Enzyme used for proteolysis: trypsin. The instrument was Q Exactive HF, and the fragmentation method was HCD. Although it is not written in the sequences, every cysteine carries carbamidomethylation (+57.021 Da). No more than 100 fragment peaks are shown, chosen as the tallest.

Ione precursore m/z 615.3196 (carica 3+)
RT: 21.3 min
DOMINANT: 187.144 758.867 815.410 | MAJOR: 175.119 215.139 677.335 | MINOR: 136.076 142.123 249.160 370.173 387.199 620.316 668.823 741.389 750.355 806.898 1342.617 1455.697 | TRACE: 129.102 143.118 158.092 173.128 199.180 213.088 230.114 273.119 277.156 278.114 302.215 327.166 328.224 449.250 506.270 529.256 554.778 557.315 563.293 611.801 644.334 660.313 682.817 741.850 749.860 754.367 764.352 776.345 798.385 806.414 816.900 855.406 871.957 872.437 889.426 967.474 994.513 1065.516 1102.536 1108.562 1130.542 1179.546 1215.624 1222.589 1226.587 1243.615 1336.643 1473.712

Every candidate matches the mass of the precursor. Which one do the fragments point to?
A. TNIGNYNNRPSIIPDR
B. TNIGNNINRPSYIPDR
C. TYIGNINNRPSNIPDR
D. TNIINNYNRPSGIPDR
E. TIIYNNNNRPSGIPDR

TIIYNNNNRPSGIPDR, candidate E.

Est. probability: 99%
Fragment ions: 187.144 a2; 815.410 y14 2+; 758.867 y13 2+; 677.335 y12 2+; 215.139 b2; 175.119 y1; 741.389 y7; 806.898 y14-NH3 2+; 136.076 Y immonium; 387.199 y3; 750.355 y13-NH3 2+; 370.173 y3-NH3; 249.160 int(IY-CO); 620.316 y11 2+; 668.823 y12-NH3 2+; 328.224 b3; 563.293 y10 2+; 506.270 y9 2+; 277.156 int(IY); 749.860 y13-H2O 2+; 278.114 int(YN); 449.250 y8 2+; 611.801 y11-NH3 2+; 871.957 y15 2+; 994.513 y9-NH3; 554.778 y10-NH3 2+; 158.092 y1-NH3; 644.334 y6; 1336.643 y12-NH3; 213.088 int(PD); 273.119 y2-NH3; 1222.589 y11-NH3